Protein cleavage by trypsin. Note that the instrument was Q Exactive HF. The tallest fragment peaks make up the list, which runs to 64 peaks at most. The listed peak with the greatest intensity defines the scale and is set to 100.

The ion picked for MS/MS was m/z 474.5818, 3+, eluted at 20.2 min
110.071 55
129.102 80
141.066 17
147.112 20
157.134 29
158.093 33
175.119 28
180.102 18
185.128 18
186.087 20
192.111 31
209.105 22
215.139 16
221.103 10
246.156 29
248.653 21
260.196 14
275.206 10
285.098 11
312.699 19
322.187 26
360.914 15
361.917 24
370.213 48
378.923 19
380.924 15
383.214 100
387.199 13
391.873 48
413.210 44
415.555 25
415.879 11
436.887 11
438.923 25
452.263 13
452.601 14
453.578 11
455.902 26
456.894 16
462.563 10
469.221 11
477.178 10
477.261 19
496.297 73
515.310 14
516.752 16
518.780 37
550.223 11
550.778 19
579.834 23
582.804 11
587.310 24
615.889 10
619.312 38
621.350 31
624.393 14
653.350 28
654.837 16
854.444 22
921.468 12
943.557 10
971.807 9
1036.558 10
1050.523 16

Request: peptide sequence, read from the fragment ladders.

The 3+ precursor at m/z 474.5818 corresponds to a neutral mass of 1420.724 Da.

From the C-terminus, the y series, with water plus one proton (19.018) as its origin:
y1 175.119: +156.101 = R
y2 246.156: +71.037 = A
y3 383.214: +137.058 = H
y4 496.297: +113.083 = L/I
y5 624.393: +128.096 = K
y7 854.444: +230.051 = tentatively D + D
Gap from the last y ion to MH+: 567.29 = a gap (residues unknown)

b series read N-terminus first; origin at a proton (1.007):
b2 185.128: +184.121 = maybe A + L/I; order not shown
b3 322.187: +137.059 = H
b4 469.221: +147.034 = M(+15.99)

Given the precursor mass, the b ion at 469.221 and the y ion at 854.444 break bonds that are 99.07 apart: V

That gives <gap 184.121>HM(ox)V<gap 230.051>KLHAR; these steps do not settle the rest. Any L could be I.

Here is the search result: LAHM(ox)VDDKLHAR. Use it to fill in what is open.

184.121: LA, 184.121 by calculation
230.051: DD, 230.054 by calculation
Total: 1420.725 Da calculated, 1420.724 Da from the precursor.

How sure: 99%
Ion assignments: y3 (383.21); y4 (496.30); immonium H (110.07); y6++ (370.21); y10+++ (413.21); y10++ (619.31); y9-CH4SO++ (518.78); y1-NH3 (158.09); y3++ (192.11); a2 (157.13); y2 (246.16); y1 (175.12); b3 (322.19); y10-CH4SO++ (587.31); AH internal (209.11); y7 (854.44); y4++ (248.65); y5++ (312.70); y8++ (477.26); y9++ (550.78); b2 (185.13); y5 (624.39); y11+++ (436.89); b4 (469.22); y9-CH4SO (1036.56)